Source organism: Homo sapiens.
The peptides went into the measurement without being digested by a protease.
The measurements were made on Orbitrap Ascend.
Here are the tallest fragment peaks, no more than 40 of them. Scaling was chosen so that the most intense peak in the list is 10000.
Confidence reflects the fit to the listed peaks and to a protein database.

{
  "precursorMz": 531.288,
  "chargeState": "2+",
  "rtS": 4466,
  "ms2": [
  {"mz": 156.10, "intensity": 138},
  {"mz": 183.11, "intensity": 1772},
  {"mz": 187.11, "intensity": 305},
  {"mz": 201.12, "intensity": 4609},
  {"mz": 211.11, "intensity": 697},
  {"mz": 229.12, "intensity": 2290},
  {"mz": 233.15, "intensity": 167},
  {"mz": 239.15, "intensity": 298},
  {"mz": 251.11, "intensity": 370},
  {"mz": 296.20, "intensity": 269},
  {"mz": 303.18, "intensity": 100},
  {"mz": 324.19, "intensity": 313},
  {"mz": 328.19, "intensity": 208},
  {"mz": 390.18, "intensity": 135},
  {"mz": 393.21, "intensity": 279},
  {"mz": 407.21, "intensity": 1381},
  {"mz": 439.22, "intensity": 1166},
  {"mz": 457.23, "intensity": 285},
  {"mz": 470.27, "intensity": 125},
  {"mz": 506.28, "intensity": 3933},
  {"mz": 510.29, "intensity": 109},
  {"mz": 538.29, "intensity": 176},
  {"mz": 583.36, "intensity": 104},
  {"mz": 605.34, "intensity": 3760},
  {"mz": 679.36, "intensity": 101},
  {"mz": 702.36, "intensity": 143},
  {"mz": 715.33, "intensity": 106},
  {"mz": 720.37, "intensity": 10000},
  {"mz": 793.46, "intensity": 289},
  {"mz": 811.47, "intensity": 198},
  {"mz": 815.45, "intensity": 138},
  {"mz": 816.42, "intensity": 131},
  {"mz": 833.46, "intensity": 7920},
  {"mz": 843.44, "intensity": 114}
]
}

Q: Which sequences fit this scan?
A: EVIDVVRTM (firm)

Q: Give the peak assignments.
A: 720.37 -> y6, 833.46 -> y7, 201.12 -> a2, 506.28 -> y4, 605.34 -> y5, 229.12 -> b2, 407.21 -> y3, 439.22 -> b4-H2O, 211.11 -> b2-H2O, 251.11 -> y2, 324.19 -> b3-H2O, 793.46 -> b7-H2O, 457.23 -> b4, 328.19 -> internal-VID, 811.47 -> b7, 538.29 -> b5-H2O, 702.36 -> y6-H2O, 815.45 -> y7-H2O, 390.18 -> y3-NH3, 816.42 -> y7-NH3, 470.27 -> internal-DVVR, 303.18 -> y5^2+

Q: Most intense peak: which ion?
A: Peak at m/z 720.37, assigned y6: the last 6 residues (DVVRTM), charge 1+.

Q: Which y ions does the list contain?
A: y2, y3, y4, y5, y6 and y7.